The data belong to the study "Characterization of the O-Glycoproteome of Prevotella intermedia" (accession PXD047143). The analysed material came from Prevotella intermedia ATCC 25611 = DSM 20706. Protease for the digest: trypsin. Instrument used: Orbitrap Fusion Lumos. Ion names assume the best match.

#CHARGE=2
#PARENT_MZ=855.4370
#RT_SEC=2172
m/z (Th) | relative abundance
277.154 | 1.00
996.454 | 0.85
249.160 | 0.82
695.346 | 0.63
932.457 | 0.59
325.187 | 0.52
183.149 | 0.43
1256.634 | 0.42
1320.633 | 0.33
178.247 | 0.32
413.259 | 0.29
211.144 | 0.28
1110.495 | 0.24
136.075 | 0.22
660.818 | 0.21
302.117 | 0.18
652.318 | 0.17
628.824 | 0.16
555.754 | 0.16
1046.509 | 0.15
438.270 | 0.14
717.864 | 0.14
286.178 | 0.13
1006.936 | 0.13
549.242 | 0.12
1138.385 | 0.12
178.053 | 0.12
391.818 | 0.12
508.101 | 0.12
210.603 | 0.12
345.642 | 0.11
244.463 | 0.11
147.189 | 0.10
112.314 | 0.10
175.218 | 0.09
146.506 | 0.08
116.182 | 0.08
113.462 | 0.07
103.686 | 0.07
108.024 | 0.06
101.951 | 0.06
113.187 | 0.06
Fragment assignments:
m/z 695.346: y6
m/z 996.454: y9
m/z 1110.495: y10
m/z 555.754: y10^2
m/z 1320.633: y12
m/z 660.818: y12^2
m/z 277.154: b2
m/z 932.457: y9-CH4SO
m/z 1256.634: y12-CH4SO
m/z 628.824: y12-CH4SO^2
m/z 249.160: a2
m/z 183.149: int(LP-CO)
m/z 211.144: int(LP)
m/z 302.117: int(PGM(ox))
m/z 325.187: int(PIN)
m/z 438.270: int(LPIN)
m/z 549.242: int(PQDAH)
m/z 136.075: immonium Y
Suggested sequence: YILPINPGM(ox)PQDAHK (prob. 90%)
Modifications: oxidation on M9 | Elemental formula: C77H120N20O22S | Monoisotopic mass: 1708.8607 Da | Error: -0.7 ppm | Bonds covered: 5 of 14 | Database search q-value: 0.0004 | Order not shown by the fragments: Y1-I2, P4-I5, P7-M9, P10-K15